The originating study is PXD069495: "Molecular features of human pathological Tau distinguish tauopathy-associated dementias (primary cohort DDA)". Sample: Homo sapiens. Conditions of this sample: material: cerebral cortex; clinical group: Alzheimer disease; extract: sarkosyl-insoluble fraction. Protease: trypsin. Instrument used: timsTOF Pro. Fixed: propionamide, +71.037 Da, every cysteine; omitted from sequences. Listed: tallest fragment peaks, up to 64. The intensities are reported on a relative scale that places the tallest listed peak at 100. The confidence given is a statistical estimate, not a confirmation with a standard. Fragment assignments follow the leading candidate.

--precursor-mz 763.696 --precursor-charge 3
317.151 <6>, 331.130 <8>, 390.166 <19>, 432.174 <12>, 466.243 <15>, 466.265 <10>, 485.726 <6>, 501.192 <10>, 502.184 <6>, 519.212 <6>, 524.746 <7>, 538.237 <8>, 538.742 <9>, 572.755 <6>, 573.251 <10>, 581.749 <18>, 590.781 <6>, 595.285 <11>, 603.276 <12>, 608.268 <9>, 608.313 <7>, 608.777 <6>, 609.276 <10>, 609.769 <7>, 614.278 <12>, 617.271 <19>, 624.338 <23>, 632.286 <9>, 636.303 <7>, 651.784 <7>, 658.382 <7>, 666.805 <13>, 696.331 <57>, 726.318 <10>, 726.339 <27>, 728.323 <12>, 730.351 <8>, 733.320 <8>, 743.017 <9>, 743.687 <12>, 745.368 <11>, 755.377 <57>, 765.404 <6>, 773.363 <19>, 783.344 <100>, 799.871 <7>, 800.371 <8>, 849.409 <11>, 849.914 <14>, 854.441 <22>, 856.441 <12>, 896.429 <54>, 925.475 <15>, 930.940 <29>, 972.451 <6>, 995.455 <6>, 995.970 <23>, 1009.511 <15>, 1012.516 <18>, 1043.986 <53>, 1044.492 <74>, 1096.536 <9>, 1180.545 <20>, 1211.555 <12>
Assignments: 466.265: y4, 624.338: y6, 755.377: y7, 854.441: y8, 925.475: y9, 1012.516: y10, 726.339: y13++, 799.871: y14++, 849.409: y15++, 930.940: y16++, 995.455: y17++, 1043.986: y18++, 696.331: y18+++, 390.166: int. PEY, 636.303: int. PEYVF, 773.363: int. PEYVFH, 800.371: y14++ 13C, 849.914: y15++ 13C, 1044.492: y18++ 13C
Putative peptide: TTPEYVFHCQSAVMSATFAK 0.99
Mods: only the fixed ones; Molecular formula: C102H153N25O31S2; Calculated monoisotopic mass: 2288.0606 Da; Matched intensity: 45%; Backbone bonds with an ion: 12 of 19; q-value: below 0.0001; Taxon: Homo sapiens